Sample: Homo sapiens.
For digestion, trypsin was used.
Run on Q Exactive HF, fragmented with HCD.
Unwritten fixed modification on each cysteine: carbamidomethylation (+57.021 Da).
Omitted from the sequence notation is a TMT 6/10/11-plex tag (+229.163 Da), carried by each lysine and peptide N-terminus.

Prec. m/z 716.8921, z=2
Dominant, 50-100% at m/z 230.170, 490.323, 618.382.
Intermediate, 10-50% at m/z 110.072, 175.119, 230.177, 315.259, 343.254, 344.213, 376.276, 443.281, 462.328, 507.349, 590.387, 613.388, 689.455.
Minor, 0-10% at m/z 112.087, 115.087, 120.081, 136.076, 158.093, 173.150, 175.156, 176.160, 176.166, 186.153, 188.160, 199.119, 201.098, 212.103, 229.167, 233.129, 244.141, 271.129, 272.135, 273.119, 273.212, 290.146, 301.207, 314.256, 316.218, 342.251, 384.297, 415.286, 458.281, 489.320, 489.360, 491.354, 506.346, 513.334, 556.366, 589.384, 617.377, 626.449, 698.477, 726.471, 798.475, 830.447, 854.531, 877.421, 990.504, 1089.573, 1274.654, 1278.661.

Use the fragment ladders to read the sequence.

Given a precursor m/z of 716.8921 and a charge of 2+, the neutral mass equals 1431.770 Da.

We read the y series from the C-terminus, starting from water plus a proton (19.018):
y1 175.119: +156.101 = R
y2 290.146: +115.027 = a mass that would fit D
y? 877.421: +587.275 = residues not identified by this step
y? 990.504: +113.083 = L/I
y? 1089.573: +99.069 = V
From: last y ion; to: whole peptide (MH+); difference: 343.20 = N with the terminal +229.16

b ions read from the N-terminal end; the starting point is a proton (1.007):
b1 344.213: +343.206 = N with the terminal +229.16
b2 443.281: +99.068 = V
b3 556.366: +113.085 = L/I
b4 613.388: +57.022 = G
b5 726.471: +113.083 = L/I
b6 854.531: +128.060 = Q

The complement of y 290.146 lies 289.11 from b 854.531: residues not identified by this step

Partial sequence: NVLGLQ[289.11 Da][115.027 Da]R. Mass does not tell L from I, so L stands for either.

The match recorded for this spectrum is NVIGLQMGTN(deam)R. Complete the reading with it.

MGT accounts for the 289.11 gap (calc. 289.110).
N(deam) accounts for the 115.027 gap (calc. 115.027).
Total: 1431.771 Da calculated, 1431.770 Da from the precursor.

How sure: almost certain
Matched peaks: 112.087 (immonium R-NH3), 158.093 (y1-NH3), 175.119 (y1), 230.170 (intact tag), 272.135 (y2-H2O), 273.119 (y2-NH3), 290.146 (y2), 316.218 (a1), 344.213 (b1), 415.286 (a2), 443.281 (b2), 556.366 (b3), 613.388 (b4), 698.477 (a5), 726.471 (b5), 854.531 (b6), 877.421 (y8), 990.504 (y9), 1089.573 (y10)